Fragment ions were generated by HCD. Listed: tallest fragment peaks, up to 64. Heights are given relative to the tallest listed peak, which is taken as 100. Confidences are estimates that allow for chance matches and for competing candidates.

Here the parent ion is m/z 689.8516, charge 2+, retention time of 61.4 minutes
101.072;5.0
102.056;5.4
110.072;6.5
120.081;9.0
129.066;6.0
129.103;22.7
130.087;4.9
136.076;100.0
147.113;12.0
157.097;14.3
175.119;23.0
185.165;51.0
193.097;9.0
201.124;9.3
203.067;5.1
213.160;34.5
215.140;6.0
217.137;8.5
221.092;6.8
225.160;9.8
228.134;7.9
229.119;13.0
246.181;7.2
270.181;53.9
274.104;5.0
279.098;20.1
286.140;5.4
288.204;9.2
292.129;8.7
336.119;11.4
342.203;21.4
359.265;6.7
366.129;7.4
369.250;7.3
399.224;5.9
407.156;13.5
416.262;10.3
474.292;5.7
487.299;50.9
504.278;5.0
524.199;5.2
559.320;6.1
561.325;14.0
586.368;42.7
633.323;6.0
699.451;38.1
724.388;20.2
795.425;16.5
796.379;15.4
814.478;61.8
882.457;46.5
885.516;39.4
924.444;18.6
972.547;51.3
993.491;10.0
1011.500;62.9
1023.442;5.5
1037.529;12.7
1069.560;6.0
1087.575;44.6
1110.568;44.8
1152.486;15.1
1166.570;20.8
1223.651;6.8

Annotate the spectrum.
y1 +R = 175.119 | y2 +L = 288.204 | y3 +Q = 416.262 | y4 +A = 487.299 | y5 +V = 586.368 | y6 +L = 699.451 | y7 +D = 814.478 | y8 +A = 885.516 | y9 +S = 972.547 | y10 +D = 1087.575 | b2 +AG = 129.066 | b3 +Y = 292.129 | b4 +D = 407.156 | y10-H2O = 1069.560 | a2 = 101.072 | internal-GY-CO = 193.097 | internal-DL-CO = 201.124 | internal-DS = 203.067 | internal-GY = 221.092 | internal-DL = 229.119 | internal-DSA = 274.104 | internal-YD = 279.098 | internal-GYD = 336.119 | internal-YDS = 366.129 | internal-ADLV = 399.224 | imm Y = 136.076

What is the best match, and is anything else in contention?
#1 AGYDSADLVAQLR, probability 0.99
Probably mixed in: LVEIQYELTDR, 2+, precursor 689.86. Ions: b2 = 213.160 | b3 = 342.203 | y4 = 504.278 | y5 = 633.323 | y6 = 796.379 | y7 = 924.444 | y8 = 1037.529 | y9 = 1166.570